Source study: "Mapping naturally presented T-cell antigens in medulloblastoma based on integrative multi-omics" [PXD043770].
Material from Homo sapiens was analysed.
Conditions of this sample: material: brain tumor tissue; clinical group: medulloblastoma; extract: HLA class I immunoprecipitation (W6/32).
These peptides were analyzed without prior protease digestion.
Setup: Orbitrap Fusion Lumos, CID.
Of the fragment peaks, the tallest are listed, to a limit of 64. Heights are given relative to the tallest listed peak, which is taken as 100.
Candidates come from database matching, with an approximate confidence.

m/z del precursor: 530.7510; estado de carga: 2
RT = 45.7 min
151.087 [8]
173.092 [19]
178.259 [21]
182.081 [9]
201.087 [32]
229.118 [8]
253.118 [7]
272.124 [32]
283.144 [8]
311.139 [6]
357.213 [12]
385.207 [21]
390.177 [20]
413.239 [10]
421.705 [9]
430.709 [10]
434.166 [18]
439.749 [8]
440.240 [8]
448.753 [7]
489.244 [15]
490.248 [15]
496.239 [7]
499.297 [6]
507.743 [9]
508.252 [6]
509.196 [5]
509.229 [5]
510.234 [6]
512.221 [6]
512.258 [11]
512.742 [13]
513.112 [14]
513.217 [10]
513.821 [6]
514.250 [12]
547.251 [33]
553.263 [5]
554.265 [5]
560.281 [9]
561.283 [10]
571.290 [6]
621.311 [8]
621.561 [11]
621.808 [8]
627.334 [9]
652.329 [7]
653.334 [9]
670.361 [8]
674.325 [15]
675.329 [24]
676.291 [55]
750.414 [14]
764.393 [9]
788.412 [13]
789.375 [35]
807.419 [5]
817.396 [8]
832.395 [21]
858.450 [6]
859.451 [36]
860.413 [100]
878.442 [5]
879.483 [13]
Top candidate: AEALELHDY
Estimated probability: 0.99
Formula: C47H69N11O17 | Monoisotopic mass: 1059.4873 Da | Precursor mass error: +0.1 ppm | Intensity explained: 47% | Backbone bonds with an ion: 7 of 8 | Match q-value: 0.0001 | Protein's organism: Homo sapiens | Measured neutral mass: 1059.487 Da | Residues the ladder does not order: A1-E2
Assignments:
mz,ion
182.08,y(1)
434.17,y(3)
547.25,y(4)
676.29,y(5)
789.38,y(6)
860.41,y(7)
430.71,y(7)(2+)
201.09,b(2)
272.12,b(3)
385.21,b(4)
514.25,b(5)
627.33,b(6)
764.39,b(7)
421.71,y(7)-18(2+)
496.24,b(5)-18
173.09,a(2)
357.21,a(4)